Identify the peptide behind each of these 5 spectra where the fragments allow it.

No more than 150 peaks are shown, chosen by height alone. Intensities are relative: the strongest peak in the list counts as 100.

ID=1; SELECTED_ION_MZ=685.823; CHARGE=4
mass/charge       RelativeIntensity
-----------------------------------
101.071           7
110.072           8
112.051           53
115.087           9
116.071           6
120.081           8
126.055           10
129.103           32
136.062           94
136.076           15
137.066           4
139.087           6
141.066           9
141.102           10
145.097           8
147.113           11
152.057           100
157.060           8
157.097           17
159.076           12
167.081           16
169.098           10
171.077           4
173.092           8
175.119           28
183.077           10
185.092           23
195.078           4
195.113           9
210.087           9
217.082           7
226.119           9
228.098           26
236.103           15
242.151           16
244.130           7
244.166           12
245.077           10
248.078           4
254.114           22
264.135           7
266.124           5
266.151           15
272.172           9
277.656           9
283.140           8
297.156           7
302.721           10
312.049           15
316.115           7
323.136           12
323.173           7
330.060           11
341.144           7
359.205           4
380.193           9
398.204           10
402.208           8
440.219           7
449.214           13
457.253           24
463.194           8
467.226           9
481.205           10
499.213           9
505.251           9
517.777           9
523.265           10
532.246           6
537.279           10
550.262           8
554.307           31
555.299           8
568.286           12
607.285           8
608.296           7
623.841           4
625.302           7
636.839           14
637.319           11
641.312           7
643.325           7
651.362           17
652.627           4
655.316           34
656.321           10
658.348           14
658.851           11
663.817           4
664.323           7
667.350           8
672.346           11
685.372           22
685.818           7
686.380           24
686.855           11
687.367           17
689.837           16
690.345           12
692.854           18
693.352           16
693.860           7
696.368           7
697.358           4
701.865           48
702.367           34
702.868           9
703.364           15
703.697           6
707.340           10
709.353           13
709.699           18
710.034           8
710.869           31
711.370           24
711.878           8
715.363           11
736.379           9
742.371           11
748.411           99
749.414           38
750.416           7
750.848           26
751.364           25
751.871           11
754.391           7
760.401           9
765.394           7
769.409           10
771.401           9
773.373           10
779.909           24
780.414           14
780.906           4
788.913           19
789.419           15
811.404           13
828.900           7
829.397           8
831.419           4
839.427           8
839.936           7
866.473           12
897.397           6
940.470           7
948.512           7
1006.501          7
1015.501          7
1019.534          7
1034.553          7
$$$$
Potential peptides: {"ASSPSSPPAGGSTGVSSARPSS[Phospho]PPPPGGAR": "50%", "ASSPSSPPAGGSTGVSSARPS[Phospho]SPPPPGGAR": "15%", "ASSPSSPPAGGSTGVSS[Phospho]ARPSSPPPPGGAR": "10%", "ASSPSS[Phospho]PPAGGSTGVSSARPSSPPPPGGAR": "5%"}
Annotation (first sequence): 175.12 y1 +R, 457.25 y5, 554.31 y6 +P, 277.66 y6 2+, 651.36 y7 +P, 748.41 y8 +P, 663.82 y13 2+, 707.34 y14 2+ +S, 750.85 y15 2+ +S, 828.90 y17 2+ +GV, 159.08 b2 +AS, 440.22 y5-NH3, 537.28 y6-NH3, 897.40 y9-H2O, 655.32 y13-NH3 2+, 658.35 y14-H3PO4 2+, 701.87 y15-H3PO4 2+, 779.91 y17-H3PO4 2+, 141.07 b2-H2O, 228.10 b3-H2O, 499.21 b6-H2O, 226.12 int PAG, 244.13 int GVS, 266.15 int PPA, 283.14 int PAGG, 323.17 int PPAG, 380.19 int PPAGG, 402.21 int SSAR, 467.23 int PPAGGS, 658.85 y14-H3PO4 2+ M+1, 702.37 y15-H3PO4 2+ M+1, 702.87 y15-H3PO4 2+ M+2, 703.36 y15-H3PO4 2+ M+3, 749.41 y8 M+1, 750.42 y8 M+2, 780.41 y17-H3PO4 2+ M+1, 829.40 y17 2+ M+1

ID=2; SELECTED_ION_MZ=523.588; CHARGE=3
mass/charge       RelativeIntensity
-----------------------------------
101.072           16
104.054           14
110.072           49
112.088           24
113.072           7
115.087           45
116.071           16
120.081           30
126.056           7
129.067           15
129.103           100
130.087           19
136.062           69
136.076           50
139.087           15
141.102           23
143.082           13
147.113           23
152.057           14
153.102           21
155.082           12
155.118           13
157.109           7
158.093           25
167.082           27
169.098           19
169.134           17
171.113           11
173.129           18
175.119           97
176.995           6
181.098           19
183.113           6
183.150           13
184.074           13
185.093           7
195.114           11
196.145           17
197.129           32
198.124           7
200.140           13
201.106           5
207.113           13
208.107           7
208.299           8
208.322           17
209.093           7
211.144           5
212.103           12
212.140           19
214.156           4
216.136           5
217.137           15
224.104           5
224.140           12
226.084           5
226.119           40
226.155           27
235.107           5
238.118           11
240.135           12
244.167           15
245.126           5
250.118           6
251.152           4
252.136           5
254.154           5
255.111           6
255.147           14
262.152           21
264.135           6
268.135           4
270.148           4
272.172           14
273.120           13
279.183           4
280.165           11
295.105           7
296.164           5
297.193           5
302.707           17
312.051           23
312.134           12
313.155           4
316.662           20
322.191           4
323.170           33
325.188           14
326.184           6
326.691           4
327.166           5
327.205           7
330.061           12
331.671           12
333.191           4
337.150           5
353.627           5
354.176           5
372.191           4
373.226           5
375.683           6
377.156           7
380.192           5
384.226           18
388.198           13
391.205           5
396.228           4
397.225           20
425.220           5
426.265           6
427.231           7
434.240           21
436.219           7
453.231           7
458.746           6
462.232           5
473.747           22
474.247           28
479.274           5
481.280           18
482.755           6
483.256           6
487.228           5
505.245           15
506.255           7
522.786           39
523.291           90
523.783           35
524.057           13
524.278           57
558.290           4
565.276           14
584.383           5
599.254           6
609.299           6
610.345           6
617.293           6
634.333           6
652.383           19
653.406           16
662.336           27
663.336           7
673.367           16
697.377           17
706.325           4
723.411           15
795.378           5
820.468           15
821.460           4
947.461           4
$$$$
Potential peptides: {"QIAKT[Phospho]PSTPMTASR": "45%", "QIAKTPST[Phospho]PMTASR": "25%", "QIAKTPS[Phospho]TPMTASR": "15%"}
Protein: Serine/threonine protein kinase (stk-46, V5IPB8)
Location: 564-577
Taxon: Neurospora crassa
Annotation (first sequence): 175.12 y1 +R, 262.15 y2 +S, 333.19 y3 +A, 434.24 y4 +T, 565.28 y5 +M, 662.34 y6 +P, 331.67 y6 2+, 947.46 y9 +PST, 157.11 y1-H2O, 158.09 y1-NH3, 245.13 y2-NH3, 224.14 b2-H2O, 296.16 b3-NH3, 212.14 b4-H2O 2+, 101.07 a1, 214.16 a2, 104.05 M immonium, 112.09 R-NH3 immonium, 663.34 y6 M+1

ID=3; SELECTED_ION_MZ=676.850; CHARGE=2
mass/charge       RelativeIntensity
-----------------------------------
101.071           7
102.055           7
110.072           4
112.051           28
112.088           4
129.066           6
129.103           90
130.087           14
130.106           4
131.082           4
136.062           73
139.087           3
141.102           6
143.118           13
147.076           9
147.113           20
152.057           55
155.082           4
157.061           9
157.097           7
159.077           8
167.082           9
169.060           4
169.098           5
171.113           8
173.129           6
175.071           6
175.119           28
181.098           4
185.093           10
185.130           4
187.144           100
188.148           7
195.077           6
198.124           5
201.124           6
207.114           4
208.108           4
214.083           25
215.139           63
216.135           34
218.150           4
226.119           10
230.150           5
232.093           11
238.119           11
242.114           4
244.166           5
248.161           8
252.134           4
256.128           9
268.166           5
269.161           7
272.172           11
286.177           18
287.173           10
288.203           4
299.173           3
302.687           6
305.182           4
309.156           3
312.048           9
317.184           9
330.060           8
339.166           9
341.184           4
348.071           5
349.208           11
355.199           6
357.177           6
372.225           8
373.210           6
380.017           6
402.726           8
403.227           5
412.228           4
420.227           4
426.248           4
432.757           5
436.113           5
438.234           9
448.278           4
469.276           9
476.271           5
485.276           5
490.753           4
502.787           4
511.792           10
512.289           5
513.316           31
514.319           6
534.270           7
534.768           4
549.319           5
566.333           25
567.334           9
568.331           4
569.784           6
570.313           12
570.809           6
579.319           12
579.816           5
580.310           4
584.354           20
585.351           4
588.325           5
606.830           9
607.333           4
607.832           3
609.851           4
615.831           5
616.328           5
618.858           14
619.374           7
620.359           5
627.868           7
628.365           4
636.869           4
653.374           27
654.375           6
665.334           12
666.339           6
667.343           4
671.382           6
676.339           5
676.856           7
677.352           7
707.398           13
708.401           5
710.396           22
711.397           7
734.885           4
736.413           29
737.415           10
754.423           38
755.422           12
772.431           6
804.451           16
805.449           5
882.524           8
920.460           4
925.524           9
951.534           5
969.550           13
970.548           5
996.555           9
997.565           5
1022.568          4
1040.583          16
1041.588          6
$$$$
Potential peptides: {"TLASKTS[Phospho]APQLR": "90%", "TLASKT[Phospho]SAPQLR": "10%"}
Bonds covered: 7 of 11
Protein: Uncharacterized protein (NCU05575, Q7S6Y8)
Location: 342-353
Taxon: Neurospora crassa
Order not fixed by the main ion series: T1-L2, K5-S7, P9-Q10
Annotation (first sequence): 175.12 y1 +R, 288.20 y2 +L, 513.32 y4 +PQ, 584.35 y5 +A, 490.75 y8 2+ +KTS[Phospho], 534.27 y9 2+ +S, 569.78 y10 2+ +A, 215.14 b2 +TL, 286.18 b3 +A, 373.21 b4 +S, 653.37 y6-H3PO4, 754.42 y7-H3PO4, 882.52 y8-H3PO4, 969.55 y9-H3PO4, 485.28 y9-H3PO4 2+, 1040.58 y10-H3PO4, 268.17 b3-H2O, 355.20 b4-H2O, 671.38 b7-H3PO4, 187.14 a2, 627.87 prec-H3PO4 2+, 676.86 prec 2+, 269.16 int ASK-H2O, 287.17 int ASK, 299.17 int SKT-H2O, 317.18 int SKT, 101.07 Q immonium, 112.09 R-NH3 immonium, 188.15 a2 M+1, 514.32 y4 M+1, 534.77 y9 2+ M+1, 628.37 prec-H3PO4 2+ M+1, 654.38 y6-H3PO4 M+1, 677.35 prec 2+ M+1, 755.42 y7-H3PO4 M+1, 970.55 y9-H3PO4 M+1, 1041.59 y10-H3PO4 M+1

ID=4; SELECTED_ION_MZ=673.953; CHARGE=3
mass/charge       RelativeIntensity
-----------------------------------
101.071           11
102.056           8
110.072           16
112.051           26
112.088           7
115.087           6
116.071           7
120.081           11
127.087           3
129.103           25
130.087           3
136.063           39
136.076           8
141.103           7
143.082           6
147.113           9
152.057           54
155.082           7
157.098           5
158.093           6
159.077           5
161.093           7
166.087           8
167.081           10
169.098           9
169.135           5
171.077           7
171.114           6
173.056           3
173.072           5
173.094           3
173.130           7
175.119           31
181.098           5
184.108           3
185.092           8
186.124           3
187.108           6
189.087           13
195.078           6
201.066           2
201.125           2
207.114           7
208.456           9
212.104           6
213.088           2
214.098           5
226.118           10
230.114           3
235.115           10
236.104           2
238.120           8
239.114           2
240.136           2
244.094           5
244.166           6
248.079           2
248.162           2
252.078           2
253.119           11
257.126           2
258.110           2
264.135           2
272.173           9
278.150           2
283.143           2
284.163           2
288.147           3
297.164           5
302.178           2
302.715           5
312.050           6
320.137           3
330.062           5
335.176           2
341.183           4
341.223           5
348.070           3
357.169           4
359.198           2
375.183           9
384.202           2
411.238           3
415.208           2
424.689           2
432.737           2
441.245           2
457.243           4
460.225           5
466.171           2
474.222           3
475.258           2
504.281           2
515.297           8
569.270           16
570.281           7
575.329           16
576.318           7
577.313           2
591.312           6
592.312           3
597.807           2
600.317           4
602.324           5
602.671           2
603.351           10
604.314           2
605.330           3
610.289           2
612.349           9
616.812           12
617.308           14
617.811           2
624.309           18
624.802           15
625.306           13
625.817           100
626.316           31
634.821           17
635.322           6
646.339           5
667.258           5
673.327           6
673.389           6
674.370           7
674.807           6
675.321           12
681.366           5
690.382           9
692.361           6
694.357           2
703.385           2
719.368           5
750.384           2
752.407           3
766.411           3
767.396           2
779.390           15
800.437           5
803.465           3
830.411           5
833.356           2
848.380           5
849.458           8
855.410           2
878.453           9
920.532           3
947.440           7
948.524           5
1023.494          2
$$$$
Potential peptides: {"LGSSHSNADS[Phospho]T[Phospho]LSPSSGKK": "25%", "LGS[Phospho]S[Phospho]HSNADSTLSPSSGKK": "15%", "LGSS[Phospho]HS[Phospho]NADSTLSPSSGKK": "10%", "LGS[Phospho]SHS[Phospho]NADSTLSPSSGKK": "10%"}
Annotation (first sequence): 147.11 y1 +K, 603.35 y6, 302.18 y6 2+, 690.38 y7 +S, 803.47 y8 +L, 171.11 b2 +LG, 569.27 b6, 129.10 y1-H2O, 130.09 y1-NH3, 240.14 b3-H2O, 110.07 H immonium

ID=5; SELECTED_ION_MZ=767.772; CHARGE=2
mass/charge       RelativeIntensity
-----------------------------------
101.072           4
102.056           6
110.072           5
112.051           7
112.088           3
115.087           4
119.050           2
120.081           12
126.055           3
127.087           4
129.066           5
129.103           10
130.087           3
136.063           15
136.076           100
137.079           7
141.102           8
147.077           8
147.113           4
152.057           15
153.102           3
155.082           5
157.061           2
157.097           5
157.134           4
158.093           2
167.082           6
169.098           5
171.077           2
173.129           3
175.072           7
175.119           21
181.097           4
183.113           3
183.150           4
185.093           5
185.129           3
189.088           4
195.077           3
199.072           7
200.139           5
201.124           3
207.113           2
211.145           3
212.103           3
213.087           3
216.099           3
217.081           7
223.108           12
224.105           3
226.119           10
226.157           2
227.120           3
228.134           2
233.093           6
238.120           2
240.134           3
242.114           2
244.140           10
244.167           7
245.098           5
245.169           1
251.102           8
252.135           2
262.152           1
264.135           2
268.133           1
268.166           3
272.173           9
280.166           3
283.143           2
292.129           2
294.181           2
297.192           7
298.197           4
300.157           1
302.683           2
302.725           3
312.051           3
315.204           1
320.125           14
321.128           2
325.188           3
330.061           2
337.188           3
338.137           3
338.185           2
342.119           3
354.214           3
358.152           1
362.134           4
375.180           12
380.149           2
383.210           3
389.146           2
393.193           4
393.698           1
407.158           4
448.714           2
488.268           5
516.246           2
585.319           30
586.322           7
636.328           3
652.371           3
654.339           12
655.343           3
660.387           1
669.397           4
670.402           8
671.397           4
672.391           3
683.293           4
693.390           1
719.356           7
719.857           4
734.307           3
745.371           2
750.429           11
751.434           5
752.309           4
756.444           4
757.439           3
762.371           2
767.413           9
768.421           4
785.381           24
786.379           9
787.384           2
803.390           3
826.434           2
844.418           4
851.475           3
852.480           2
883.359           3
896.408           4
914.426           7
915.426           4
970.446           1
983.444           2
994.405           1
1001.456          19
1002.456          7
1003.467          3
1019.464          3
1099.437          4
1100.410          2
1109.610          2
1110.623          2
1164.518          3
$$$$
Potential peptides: {"SSYSEMS[Phospho]PLMS[Phospho]R": "75%", "SSYS[Phospho]EMSPLMS[Phospho]R": "20%"}
Protein: Nitrogen metabolite repression protein nmr (nmr, P23762)
Location: 36-47
Taxon: Neurospora crassa
Annotation (first sequence): 175.12 y1 +R, 342.12 y2 +S[Phospho], 683.29 y5 +PLM, 175.07 b2 +SS, 338.14 b3 +Y, 158.09 y1-NH3, 244.14 y2-H3PO4, 375.18 y3-H3PO4, 488.27 y4-H3PO4, 585.32 y5-H3PO4, 752.31 y6-H3PO4, 883.36 y7-H3PO4, 1099.44 y9-H3PO4, 157.06 b2-H2O, 320.13 b3-H2O, 407.16 b4-H2O, 147.08 a2, 362.13 int YSE-H2O, 380.15 int YSE, 102.06 E immonium, 112.09 R-NH3 immonium, 136.08 Y immonium, 137.08 Y immonium M+1, 321.13 b3-H2O M+1, 586.32 y5-H3PO4 M+1

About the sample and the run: The sample is from Neurospora crassa. The sample was digested using trypsin. Spectra were acquired on Q Exactive.